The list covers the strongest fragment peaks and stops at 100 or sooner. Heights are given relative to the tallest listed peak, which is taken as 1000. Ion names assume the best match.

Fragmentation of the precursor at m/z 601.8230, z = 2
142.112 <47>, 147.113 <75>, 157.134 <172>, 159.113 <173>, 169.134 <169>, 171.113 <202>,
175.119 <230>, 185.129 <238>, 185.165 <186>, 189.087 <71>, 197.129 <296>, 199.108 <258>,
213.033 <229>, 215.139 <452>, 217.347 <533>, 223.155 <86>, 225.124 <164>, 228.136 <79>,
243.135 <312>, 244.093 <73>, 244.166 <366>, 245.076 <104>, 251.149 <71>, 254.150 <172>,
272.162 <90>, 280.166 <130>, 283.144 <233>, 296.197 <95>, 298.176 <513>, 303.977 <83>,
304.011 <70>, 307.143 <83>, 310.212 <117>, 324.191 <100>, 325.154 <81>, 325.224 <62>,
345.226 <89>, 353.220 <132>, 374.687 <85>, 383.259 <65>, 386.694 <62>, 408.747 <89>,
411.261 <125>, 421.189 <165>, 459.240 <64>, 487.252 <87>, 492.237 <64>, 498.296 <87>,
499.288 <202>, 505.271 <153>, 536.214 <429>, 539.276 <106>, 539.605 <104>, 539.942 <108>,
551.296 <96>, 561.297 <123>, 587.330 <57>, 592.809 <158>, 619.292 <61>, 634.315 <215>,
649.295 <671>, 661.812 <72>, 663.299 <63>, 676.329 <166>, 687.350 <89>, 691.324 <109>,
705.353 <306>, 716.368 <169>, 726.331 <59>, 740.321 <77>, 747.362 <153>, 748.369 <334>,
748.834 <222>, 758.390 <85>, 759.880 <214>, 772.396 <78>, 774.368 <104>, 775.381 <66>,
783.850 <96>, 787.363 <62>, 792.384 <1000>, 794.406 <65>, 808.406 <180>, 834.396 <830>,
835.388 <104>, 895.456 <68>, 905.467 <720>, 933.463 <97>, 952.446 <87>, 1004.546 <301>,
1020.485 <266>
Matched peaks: 175.12: y1; 505.27: y5; 634.32: y6; 705.35: y7; 792.38: y8; 905.47: y9; 1004.55: y10; 551.30: y11++; 199.11: b2; 298.18: b3; 411.26: b4; 498.30: b5; 687.35: y7-H2O; 774.37: y8-H2O; 280.17: b3-H2O; 171.11: a2; 592.81: p-H2O++; 310.21: PVL internal
Peptide call: TPVLSAEASTAR (99%)
Mass error: +1.0 ppm
Backbone bonds with an ion: 8 of 11
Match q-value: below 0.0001
Protein match: Tenascin (TNC, F1MRZ6)
Species: Bos taurus
Stretches of unproven order: A8-A11
Likely co-fragmented peptide: LASVSADTDVAR [z=2] - 185.13: b2; 272.16: b3; 345.23: y3; 561.30: y5; 676.33: y6; 747.36: y7; 834.40: y8; 933.46: y9

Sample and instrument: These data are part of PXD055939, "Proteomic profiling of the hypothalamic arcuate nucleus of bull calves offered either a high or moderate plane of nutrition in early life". Material from Bos taurus was analysed. Conditions of this sample: material: hypothalamic arcuate nucleus. Cleavage enzyme: trypsin. Note that the data were acquired on Q Exactive HF with HCD fragmentation.